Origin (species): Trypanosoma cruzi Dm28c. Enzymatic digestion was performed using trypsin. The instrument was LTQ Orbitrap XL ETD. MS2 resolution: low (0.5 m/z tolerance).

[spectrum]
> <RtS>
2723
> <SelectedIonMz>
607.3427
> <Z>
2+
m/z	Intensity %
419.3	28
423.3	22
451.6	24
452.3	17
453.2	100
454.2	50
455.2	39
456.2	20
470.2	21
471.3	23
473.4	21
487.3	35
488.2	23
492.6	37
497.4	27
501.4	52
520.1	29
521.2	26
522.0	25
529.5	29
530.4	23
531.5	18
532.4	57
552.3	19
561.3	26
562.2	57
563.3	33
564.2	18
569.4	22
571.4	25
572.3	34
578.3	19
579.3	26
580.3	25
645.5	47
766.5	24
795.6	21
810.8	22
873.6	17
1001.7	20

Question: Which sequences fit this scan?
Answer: VIQEVLLEDR
Probability correct: 0.99

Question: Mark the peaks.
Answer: {"y_3": 419.3, "y_4": 532.4, "y_5": 645.5, "y_7": 873.6, "y_8": 1001.7, "y_8^2": 501.4, "b_4": 470.2, "b_5": 569.4, "b_7": 795.6, "b_4-H2O": 452.3, "b_4-NH3": 453.2, "b_5-NH3": 552.3}